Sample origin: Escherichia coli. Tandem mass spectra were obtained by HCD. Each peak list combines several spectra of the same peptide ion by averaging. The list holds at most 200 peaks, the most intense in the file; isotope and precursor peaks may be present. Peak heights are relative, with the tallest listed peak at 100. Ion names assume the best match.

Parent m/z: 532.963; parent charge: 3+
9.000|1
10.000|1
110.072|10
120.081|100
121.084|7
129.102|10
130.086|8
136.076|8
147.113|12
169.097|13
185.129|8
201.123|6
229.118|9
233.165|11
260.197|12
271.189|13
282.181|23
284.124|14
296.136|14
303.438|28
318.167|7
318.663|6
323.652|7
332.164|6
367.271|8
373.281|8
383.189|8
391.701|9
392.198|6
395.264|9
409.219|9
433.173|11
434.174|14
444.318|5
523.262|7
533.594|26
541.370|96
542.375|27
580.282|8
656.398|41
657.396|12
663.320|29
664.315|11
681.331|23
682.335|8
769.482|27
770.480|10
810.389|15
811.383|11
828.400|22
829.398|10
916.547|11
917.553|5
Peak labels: 147.113 is y1 +K; 260.197 is y2 +I; 373.281 is y3 +L; 444.318 is y4 +A; 541.370 is y5 +P; 271.189 is y5²⁺; 656.398 is y6 +D; 769.482 is y7 +L; 916.547 is y8 +F; 296.136 is b3 +TGH; 409.219 is b4 +L; 523.262 is b5 +N; 580.282 is b6 +G; 681.331 is b7 +T; 828.400 is b8 +F; 129.102 is y1-H2O; 130.086 is y1-NH3; 663.320 is b7-H2O; 332.164 is b7-H2O²⁺; 810.389 is b8-H2O; 169.097 is int PA; 185.129 is int AL; 201.123 is int LD-CO; 229.118 is int LD; 282.181 is int PAL; 284.124 is int DPA; 395.264 is int PALI; 110.072 is imm(H); 120.081 is imm(F); 121.084 is imm(F) 13C; 542.375 is y5 13C; 657.396 is y6 13C; 664.315 is b7-H2O 13C; 682.335 is b7 13C; 770.480 is y7 13C; 811.383 is b8-H2O 13C; 829.398 is b8 13C; 917.553 is y8 13C
Shortlist:
1. TGHLNGTFLDPALIK - almost certain
Modifications: none | Chemical formula: C73H117N19O21 | Backbone bonds with an ion: 12 of 14